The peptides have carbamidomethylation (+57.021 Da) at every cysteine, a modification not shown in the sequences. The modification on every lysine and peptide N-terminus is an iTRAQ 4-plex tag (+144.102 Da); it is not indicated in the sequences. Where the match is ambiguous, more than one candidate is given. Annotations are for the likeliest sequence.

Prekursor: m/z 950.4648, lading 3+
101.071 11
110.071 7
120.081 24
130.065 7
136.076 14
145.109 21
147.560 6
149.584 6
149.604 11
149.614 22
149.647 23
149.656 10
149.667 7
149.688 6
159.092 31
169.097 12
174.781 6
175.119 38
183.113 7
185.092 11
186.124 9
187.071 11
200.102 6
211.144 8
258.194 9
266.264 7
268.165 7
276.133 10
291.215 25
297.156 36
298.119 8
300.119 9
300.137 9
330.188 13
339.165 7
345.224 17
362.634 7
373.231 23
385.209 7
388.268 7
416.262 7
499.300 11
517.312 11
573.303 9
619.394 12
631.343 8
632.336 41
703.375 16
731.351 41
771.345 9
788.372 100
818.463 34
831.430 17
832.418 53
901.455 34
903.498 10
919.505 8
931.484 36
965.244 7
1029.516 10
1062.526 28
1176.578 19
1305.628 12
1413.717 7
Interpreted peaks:
Imm-Q 101.071
Imm-F 120.081
cleaved tag 145.109
Imm-W 159.092
int(PA) 169.097
y1 175.119
int(N(+0.98)A) 187.071
int(AQ) 200.102
b1 258.194
int(IGP) 268.165
int(FQ) 276.133
int(PAQ) 297.156
int(MPA) 300.137
y3 345.224
a3 388.268
b3 416.262
b4-H2O 499.300
b4 517.312
b5 632.336
b6 703.375
y6 731.351
y7-NH3 771.345
y7 788.372
b7 832.418
y8 901.455
b8 931.484
y9 1029.516
b9 1062.526
y10 1176.578
y11 1305.628
Top hit: ITGTN(+0.98)AEVMPAQWEFQIGPCEGIR
Match confidence: 0.99
Chemical formula: C122[13C]3H193N32[15N]O39S2
Mass error: +2.8 ppm
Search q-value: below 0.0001
Species: Mus musculus

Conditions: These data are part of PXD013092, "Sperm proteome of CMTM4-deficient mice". The sample analysed here came from Mus musculus. Cmtm4 knockout mice made by CRISPR-Cas9 show male infertility. Sperm proteins from pooled knockout and wild-type mice were compared by iTRAQ-labelled quantitative proteomics. The sample: material: sperm; itraq mix: Cmtm4 knockout and wild type. The sample was digested using trypsin. Data were collected on Q Exactive.